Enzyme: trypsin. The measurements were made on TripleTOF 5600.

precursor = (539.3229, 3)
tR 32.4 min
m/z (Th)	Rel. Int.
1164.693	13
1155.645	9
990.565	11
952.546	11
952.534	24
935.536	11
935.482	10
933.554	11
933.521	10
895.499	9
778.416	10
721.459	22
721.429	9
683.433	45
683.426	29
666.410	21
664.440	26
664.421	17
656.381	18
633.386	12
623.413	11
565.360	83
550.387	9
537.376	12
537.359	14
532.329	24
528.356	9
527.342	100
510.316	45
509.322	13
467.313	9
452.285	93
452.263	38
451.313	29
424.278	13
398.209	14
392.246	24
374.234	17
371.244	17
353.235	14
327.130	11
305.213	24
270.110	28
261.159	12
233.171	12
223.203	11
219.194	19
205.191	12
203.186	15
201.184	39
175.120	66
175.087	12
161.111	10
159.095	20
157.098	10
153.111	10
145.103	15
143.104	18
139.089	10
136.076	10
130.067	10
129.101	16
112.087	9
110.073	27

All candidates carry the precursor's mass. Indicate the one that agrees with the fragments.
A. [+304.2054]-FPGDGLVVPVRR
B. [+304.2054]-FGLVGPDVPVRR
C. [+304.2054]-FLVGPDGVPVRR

C
The matched b and y ions number 7 for A, 8 for B and 13 for C.

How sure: 99%
Ions assigned: 112.087 Imm-R-NH3, 129.101 int(VG-CO), 157.098 int(VG), 175.120 y1, 270.110 int(GPD), 305.213 whole tag, 327.130 int(GPDG), 424.278 a1, 452.285 b1, 510.316 y4-NH3, 527.342 y4, 537.376 a2, 565.360 b2, 664.440 b3, 666.410 y6-NH3, 683.433 y6, 721.429 b11²⁺, 721.459 b4, 895.499 y8, 933.521 b6, 952.534 y9, 990.565 b7, 1164.693 y11